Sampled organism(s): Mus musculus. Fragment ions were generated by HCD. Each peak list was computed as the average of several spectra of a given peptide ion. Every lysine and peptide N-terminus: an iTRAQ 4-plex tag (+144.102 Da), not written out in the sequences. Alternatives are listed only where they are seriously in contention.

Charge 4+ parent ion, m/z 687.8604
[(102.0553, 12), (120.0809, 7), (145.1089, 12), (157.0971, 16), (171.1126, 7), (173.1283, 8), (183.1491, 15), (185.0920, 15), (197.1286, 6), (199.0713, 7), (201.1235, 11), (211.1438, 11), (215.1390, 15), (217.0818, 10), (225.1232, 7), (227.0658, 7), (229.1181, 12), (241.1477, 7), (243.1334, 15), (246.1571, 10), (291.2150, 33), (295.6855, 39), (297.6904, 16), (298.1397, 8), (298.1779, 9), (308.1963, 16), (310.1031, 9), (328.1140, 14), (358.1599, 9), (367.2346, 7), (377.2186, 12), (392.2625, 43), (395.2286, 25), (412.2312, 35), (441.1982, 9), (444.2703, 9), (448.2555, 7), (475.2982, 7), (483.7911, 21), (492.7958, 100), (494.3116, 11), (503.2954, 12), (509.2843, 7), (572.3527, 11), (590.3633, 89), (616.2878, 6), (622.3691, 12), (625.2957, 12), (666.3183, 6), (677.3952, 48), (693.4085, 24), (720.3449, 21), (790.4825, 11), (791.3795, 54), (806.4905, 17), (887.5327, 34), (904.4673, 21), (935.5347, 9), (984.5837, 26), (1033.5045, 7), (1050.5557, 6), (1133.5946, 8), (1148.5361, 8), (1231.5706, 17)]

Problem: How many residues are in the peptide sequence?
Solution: Number of residues: 23.

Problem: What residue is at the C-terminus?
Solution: Residue: lysine (K).

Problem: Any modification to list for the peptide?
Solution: Yes, list phosphorylation on S3.

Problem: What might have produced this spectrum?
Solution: TPS(ph)PLALEDTVELSSPPLSPTTK
Confidence: 99%
Lower-ranked matches: n/a

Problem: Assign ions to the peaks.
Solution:
- y8^2+, 492.7958
- y4, 590.3633
- b6, 791.3795
- y5, 677.3952
- y2, 392.2625
- y4^2+, 295.6855
- b3-98, 412.2312
- y7, 887.5327
- y1, 291.2150
- y8, 984.5837
- internal SPPL, 395.2286
- b6-98, 693.4085
- b5, 720.3449
- b7, 904.4673
- y8-18^2+, 483.7911
- b7-98, 806.4905
- b10-18, 1231.5706
- internal SP-28, 157.0971
- internal PPL, 308.1963
- internal LE-28, 215.1390
- internal LE, 243.1334
- internal PL-28, 183.1491
- internal SP, 185.0920
- b5-98, 622.3691
- Imm-E, 102.0553
- internal VE, 229.1181
- cleaved tag, 145.1089
- internal PL, 211.1438
- internal TV, 201.1235
- y4-18, 572.3527
- y6, 790.4825
- b1, 246.1571
- internal DT, 217.0818
- internal PLS, 298.1779
- internal LED, 358.1599
- b8-98, 935.5347
- y7^2+, 444.2703
- internal TV-28, 173.1283
- b9, 1148.5361
- b8, 1033.5045
- y3-18, 475.2982
- internal DT-18, 199.0713
- b4-98, 509.2843
- internal LE-18, 225.1232
- b9-98, 1050.5557

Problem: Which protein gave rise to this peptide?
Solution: Lymphocyte-specific protein 1 (Lsp1, P19973), residues 166 to 188.

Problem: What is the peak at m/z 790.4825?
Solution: Identity of m/z 790.4825: y6 - the last 6 residues (LSPTTK), charge 1+.

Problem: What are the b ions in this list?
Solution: b1, b5, b6, b7, b8 and b9.

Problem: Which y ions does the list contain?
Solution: y1, y2, y4, y5, y6, y7 and y8.